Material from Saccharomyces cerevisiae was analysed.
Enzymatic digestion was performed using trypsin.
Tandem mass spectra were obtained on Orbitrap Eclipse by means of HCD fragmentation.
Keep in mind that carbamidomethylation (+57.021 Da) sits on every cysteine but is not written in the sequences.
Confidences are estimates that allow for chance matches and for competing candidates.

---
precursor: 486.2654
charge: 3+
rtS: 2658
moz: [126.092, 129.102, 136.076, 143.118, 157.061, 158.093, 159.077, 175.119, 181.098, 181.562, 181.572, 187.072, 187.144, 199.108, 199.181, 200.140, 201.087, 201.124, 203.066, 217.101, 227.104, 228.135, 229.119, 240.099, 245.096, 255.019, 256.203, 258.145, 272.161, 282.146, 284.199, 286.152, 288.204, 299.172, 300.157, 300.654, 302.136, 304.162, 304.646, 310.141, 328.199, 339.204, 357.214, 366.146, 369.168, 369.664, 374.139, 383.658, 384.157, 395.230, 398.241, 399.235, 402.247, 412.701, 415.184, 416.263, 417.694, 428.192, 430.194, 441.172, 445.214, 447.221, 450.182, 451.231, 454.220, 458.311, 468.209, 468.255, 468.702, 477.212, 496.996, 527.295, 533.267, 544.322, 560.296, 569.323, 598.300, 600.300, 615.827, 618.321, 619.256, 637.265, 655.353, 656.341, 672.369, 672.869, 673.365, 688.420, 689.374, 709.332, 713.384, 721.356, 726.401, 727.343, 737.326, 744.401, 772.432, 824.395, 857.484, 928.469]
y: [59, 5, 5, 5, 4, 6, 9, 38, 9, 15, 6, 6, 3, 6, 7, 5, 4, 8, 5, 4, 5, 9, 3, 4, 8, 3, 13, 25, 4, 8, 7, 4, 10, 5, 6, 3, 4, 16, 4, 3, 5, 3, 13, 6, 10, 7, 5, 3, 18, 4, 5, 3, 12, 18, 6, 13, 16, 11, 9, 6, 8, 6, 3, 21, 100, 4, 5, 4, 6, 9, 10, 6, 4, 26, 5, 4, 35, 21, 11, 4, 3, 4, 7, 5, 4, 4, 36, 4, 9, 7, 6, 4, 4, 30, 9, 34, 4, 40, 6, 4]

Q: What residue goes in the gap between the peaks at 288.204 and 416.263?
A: The gap amounts to 128.059; the matching residue is glutamine (Q) at residue mass 128.059.

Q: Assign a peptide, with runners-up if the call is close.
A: SDVQK[Acetyl]LAEQQLR
Confidence: 99%

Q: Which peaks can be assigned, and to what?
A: 126.092 is K(ac)-17 immonium, 143.118 is K(ac) immonium, 158.093 is y1-17, 175.119 is y1, 203.066 is b2, 288.204 is y2, 300.654 is b5^2, 302.136 is b3, 398.241 is int. VQK[Acetyl], 399.235 is y3-17, 416.263 is y3, 430.194 is b4, 527.295 is y4-17, 544.322 is y4, 569.323 is y9-18^2, 600.300 is b5, 655.353 is y5-18, 656.341 is y5-17, 673.365 is y5, 713.384 is b6, 744.401 is y6, 857.484 is y7

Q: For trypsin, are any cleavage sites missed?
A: None were missed.

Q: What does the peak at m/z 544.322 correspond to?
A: m/z 544.322 = y4; the last 4 residues (QQLR), charge 1+.